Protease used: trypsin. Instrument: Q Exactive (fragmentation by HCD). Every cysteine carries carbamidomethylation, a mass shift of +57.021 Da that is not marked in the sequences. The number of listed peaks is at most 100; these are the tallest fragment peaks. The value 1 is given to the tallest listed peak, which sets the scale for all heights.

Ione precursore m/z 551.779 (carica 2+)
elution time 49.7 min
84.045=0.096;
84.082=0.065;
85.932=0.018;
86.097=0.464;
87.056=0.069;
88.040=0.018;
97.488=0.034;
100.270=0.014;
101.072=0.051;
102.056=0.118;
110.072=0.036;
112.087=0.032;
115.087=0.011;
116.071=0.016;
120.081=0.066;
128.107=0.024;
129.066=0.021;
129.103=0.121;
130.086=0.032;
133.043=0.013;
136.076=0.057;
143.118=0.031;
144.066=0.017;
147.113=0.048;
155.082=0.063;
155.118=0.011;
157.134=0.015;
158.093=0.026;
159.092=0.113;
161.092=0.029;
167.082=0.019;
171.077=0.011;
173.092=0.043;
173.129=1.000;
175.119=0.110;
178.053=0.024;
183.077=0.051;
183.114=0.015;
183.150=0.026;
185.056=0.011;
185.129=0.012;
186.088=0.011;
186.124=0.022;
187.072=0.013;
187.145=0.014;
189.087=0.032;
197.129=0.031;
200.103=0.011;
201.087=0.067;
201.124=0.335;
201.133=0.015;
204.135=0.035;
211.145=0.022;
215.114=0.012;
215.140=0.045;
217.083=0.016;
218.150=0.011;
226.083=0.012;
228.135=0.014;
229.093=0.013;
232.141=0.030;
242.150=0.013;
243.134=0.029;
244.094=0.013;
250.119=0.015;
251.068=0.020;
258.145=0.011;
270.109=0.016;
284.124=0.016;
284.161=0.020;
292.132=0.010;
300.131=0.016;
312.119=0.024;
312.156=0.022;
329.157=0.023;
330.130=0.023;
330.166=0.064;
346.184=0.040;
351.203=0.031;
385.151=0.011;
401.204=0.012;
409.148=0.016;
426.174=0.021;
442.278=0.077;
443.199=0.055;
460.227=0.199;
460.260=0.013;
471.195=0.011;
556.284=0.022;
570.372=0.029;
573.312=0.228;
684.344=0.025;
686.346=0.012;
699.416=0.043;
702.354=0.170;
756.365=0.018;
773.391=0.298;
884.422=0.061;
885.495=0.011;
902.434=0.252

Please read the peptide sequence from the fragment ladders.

The precursor's neutral mass is 1101.543 Da, given m/z 551.779 and charge 2+.

With water plus a proton (19.018) as the starting point, the y ladder from the C-terminus reads:
y1 175.119: +156.101 = R
y2 232.141: +57.022 = G
y3 346.184: +114.043 = N
y4 460.227: +114.043 = N
y5 573.312: +113.085 = L/I
y6 702.354: +129.042 = E
y7 773.391: +71.037 = A
y8 902.434: +129.043 = E
From the final y ion to the full peptide (MH+): 200.12 = a gap that could be L/I + S, or T + V

b series (read from the N-terminus; start 1.007, a proton):
b2 201.124: +200.117 = a gap that could be L/I + S, or T + V
b3 330.166: +129.042 = E
b4 401.204: +71.038 = A

Result: (200.117 Da)EAELNNGR, incomplete where a mass is shown. L stands for leucine or isoleucine, which have the same mass.

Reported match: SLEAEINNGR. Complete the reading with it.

Gap 200.117 -> SL (200.116)
Whole peptide: calculated 1101.541 Da, measured 1101.543.

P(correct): 99%
Assignments: E-H2O immonium = 84.045; L/I immonium = 86.097; N immonium = 87.056; E immonium = 102.056; R-NH3 immonium = 112.087; y1-NH3 = 158.093; EA-CO internal = 173.092; a2 = 173.129; y1 = 175.119; EA-H2O internal = 183.077; b2-H2O = 183.114; EA internal = 201.087; b2 = 201.124; y2-NH3 = 215.114; LE-CO internal = 215.140; IN internal = 228.135; NN internal = 229.093; y2 = 232.141; LE internal = 243.134; EAE-H2O internal = 312.119; b3-H2O = 312.156; y3-NH3 = 329.157; EAE internal = 330.130; b3 = 330.166; y3 = 346.184; b4 = 401.204; y4-NH3 = 443.199; y4 = 460.227; y5-NH3 = 556.284; y5 = 573.312; y6-H2O = 684.344; y6 = 702.354; y7-NH3 = 756.365; y7 = 773.391; y8-H2O = 884.422; y8 = 902.434